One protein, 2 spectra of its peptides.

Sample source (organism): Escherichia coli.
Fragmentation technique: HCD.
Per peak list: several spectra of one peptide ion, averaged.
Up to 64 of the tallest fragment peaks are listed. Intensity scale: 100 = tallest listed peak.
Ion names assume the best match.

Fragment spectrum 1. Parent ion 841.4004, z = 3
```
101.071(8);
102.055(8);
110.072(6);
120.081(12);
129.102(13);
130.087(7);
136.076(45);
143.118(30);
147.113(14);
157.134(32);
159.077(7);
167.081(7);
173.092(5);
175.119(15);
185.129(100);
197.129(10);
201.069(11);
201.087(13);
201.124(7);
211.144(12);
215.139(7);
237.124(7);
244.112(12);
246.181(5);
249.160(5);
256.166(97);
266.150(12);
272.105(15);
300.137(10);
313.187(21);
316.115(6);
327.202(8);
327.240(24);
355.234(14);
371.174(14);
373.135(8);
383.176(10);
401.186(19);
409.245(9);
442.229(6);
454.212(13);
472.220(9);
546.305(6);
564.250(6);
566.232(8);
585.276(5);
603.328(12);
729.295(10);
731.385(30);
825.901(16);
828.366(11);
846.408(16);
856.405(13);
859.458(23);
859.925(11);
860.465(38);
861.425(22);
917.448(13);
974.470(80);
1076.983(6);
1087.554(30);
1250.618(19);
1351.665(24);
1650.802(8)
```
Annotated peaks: 147.113 = y1 +K; 246.181 = y2 +V; 409.245 = y3 +Y; 546.305 = y4 +H; 603.328 = y5 +G; 731.385 = y7 +GA; 846.408 = y8 +D; 917.448 = y9 +A; 974.470 = y10 +G; 1087.554 = y11 +I; 1250.618 = y12 +Y; 1351.665 = y13 +T; 185.129 = b2 +IA; 256.166 = b3 +A; 355.234 = b4 +V; 856.405 = b9; 129.102 = y1-H2O; 130.087 = y1-NH3; 157.134 = a2; 327.240 = a4; 173.092 = internal AE-CO; 201.087 = internal AE; 201.124 = internal VT; 313.187 = internal AAVA; 316.115 = internal AED; 373.135 = internal AEDG; 102.055 = imm(E); 110.072 = imm(H); 136.076 = imm(Y)
Suggested sequence: IAAVAEDGEPC(+15.99)VTYIGADGAGHYVK
Estimated confidence: confident, 99%

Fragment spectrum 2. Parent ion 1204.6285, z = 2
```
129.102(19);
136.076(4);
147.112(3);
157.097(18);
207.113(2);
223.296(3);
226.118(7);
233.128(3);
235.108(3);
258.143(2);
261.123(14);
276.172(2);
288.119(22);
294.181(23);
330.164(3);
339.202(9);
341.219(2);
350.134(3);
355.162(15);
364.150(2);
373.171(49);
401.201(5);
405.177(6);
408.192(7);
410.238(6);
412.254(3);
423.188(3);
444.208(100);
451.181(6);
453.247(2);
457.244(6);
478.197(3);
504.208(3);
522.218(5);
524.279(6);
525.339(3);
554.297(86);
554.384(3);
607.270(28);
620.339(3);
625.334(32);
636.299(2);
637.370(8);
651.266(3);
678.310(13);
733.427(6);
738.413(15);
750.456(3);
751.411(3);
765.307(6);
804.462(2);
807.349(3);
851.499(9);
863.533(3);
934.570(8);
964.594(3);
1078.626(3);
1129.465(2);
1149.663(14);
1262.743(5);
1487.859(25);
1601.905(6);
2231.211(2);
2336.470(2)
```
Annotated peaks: 147.112 = y1 +K; 294.181 = y2 +F; 457.244 = y3 +Y; 554.297 = y4 +P; 625.334 = y5 +A; 738.413 = y6 +L; 851.499 = y7 +L; 964.594 = y8 +L; 1078.626 = y9 +N; 1149.663 = y10 +A; 1262.743 = y11 +I; 1487.859 = y13 +PQ; 1601.905 = y14 +N; 157.097 = b1 +(+43.01)-I; 258.143 = b2 +T; 373.171 = b3 +D; 444.208 = b4 +A; 607.270 = b5 +Y; 678.310 = b6 +A; 807.349 = b7 +E; 276.172 = y2-H2O; 355.162 = b3-H2O; 1129.465 = b10-NH3; 129.102 = a1; 207.113 = internal AY-CO; 226.118 = internal PQ; 233.128 = internal PY-CO; 235.108 = internal AY; 261.123 = internal PY; 288.119 = internal TDA; 339.202 = internal PQI; 341.219 = internal NLL; 350.134 = internal DAY; 364.150 = internal YAE; 408.192 = internal PYF; 410.238 = internal PQIA; 412.254 = internal IANL; 451.181 = internal TDAY; 453.247 = internal NPQI; 478.197 = internal YAEN; 524.279 = internal PQIAN; 637.370 = internal PQIANL; 136.076 = imm(Y)
Suggested sequence: (+43.01)-ITDAYAENPQIANLLLAPYFK
Estimated confidence: confident, 99%

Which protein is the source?
6-phosphogluconate dehydrogenase, decarboxylating (gnd, P00350).

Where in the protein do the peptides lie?
IAAVAEDGEPCVTYIGADGAGHYVK (159-183), ITDAYAENPQIANLLLAPYFK (374-394).

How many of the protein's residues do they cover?
Together they cover 46 out of 468 residues (10%).